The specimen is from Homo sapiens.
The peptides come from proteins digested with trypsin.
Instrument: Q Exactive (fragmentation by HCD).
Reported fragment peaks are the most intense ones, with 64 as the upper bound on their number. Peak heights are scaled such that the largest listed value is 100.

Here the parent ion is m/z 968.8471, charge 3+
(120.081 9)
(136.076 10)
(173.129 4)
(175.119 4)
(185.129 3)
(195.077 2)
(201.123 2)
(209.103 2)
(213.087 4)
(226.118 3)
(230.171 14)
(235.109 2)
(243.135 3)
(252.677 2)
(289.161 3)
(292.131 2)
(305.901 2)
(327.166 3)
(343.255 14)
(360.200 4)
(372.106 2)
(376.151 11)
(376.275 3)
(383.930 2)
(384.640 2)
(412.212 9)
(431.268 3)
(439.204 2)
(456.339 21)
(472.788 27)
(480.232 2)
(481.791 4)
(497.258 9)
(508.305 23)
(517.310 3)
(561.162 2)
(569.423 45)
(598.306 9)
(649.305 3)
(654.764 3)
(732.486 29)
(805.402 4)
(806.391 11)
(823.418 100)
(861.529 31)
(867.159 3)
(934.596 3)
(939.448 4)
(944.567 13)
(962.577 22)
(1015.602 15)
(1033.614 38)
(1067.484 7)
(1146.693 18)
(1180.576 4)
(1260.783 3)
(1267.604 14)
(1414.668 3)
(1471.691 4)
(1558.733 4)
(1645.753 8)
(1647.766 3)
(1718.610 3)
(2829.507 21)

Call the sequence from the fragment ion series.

The precursor m/z of 968.8471 at charge 3+ translates to a neutral mass of 2903.519 Da.

y-ion ladder, read starting at the C-terminus, from H2O plus a proton (19.018):
y1 175.119: +156.101 = R
y2 289.161: +114.042 = N
y3 360.200: +71.039 = A
y4 497.258: +137.058 = H
y5 598.306: +101.048 = T
y7 823.418: +225.112 = a gap that could be P + Q
y9 1067.484: +244.066 = a gap that could be D + E
y10 1180.576: +113.092 = L/I
y11 1267.604: +87.028 = S
y12 1414.668: +147.064 = F
y13 1471.691: +57.023 = G
y14 1558.733: +87.042 = S
y15 1645.753: +87.020 = S
MH+ - last y ion: 1258.77 = an open gap

b-ion ladder, read starting at the N-terminus, from a single proton (1.007):
b1 343.255: +342.248 = L/I with the terminal +229.16
b2 456.339: +113.084 = L/I
b3 569.423: +113.084 = L/I
b4 732.486: +163.063 = Y
b5 861.529: +129.043 = E
b6 962.577: +101.048 = T
b7 1033.614: +71.037 = A
b8 1146.693: +113.079 = L/I

From b 1146.693, y 1645.753 and the neutral mass: 113.09 = L/I

That gives (+229.16)-LLLYETALLSSGFSL<244.066><225.112>THANR; these steps do not settle the rest. Read L as L or I.

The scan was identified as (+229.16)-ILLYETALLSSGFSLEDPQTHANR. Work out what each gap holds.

244.066 = ED (calculated 244.070)
225.112 = PQ (calculated 225.111)
Calculated mass 2903.523 Da; observed 2903.519 Da.

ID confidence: firm, 99%
Annotated peaks: y7 (823.418); b3 (569.423); b7 (1033.614); b5 (861.529); b4 (732.486); b6 (962.577); b2 (456.339); b8 (1146.693); b7-H2O (1015.602); b1 (343.255); intact tag (230.171); y11 (1267.604); b6-H2O (944.567); y7-NH3 (806.391); imm Y (136.076); y5 (598.306); imm F (120.081); y4 (497.258); y7++ (412.212); y15 (1645.753); y9 (1067.484); y13 (1471.691); y1 (175.119); y10 (1180.576); y3 (360.200); y7-H2O (805.402); y14 (1558.733); internal LS-CO (173.129); internal DP (213.087); internal PQ (226.118); y12 (1414.668); internal PQTHAN (649.305); internal PQT (327.166); y2 (289.161); internal AL (185.129); internal LE (243.135); y4-NH3 (480.232); internal SGF (292.131); internal LS (201.123); internal FS (235.109); internal HA (209.103)